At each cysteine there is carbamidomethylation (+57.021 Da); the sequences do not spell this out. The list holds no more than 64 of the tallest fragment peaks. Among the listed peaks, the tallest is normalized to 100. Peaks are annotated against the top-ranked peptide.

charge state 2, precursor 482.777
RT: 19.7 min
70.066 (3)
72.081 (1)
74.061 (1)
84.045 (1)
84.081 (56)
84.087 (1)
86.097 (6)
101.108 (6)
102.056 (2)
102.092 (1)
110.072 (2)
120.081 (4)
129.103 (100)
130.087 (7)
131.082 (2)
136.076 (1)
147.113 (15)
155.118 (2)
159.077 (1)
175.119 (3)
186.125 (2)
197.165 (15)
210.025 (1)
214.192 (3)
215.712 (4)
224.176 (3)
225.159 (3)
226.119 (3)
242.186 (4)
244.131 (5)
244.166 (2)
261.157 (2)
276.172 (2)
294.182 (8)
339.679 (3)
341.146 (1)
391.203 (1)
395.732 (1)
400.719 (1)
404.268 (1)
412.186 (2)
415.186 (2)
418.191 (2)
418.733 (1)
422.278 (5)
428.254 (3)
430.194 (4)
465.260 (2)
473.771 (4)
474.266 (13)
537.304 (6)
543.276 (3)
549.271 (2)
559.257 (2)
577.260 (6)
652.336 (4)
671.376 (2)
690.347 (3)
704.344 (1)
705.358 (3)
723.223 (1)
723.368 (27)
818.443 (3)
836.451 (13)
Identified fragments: {"129.103": "y1-H2O", "84.081": "Imm-K-NH3", "723.368": "y6", "147.113": "y1", "474.266": "precursor-NH3++", "836.451": "y7", "294.182": "y2", "130.087": "y1-NH3", "101.108": "a1", "86.097": "Imm-L/I", "537.304": "y4", "422.278": "y3", "120.081": "Imm-F", "242.186": "b2", "473.771": "precursor-H2O++", "652.336": "y5", "430.194": "int. ADDK", "543.276": "b5", "225.159": "b2-NH3", "224.176": "b2-H2O", "705.358": "y6-H2O", "214.192": "a2", "428.254": "b4", "818.443": "b7", "415.186": "int. IADD", "671.376": "b6", "276.172": "y2-H2O", "418.733": "y7++", "404.268": "y3-H2O", "400.719": "b7-H2O++"}
Best hit: KIADDKFK
Conf.: 0.99
Runners-up: none
Theoretical neutral mass: 963.5389 Da | Intensity explained: 79% | Bonds covered: 7 of 7 | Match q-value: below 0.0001 | Source protein: Uncharacterized protein (Esi_0011_0154, D8LCQ4) | Protein positions: 351-358 | Precursor neutral mass: 963.539 Da

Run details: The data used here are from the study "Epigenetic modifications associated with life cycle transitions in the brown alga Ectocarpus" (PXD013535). The analysed material came from Ectocarpus siliculosus. Recorded for this sample: strain: Ec32; material: histones from isolated nuclei; extract: acid-extracted histones, SDS-PAGE gel band, protease digest. Peptides were produced with trypsin as the protease. The instrument was Q Exactive HF-X, and the fragmentation method was HCD.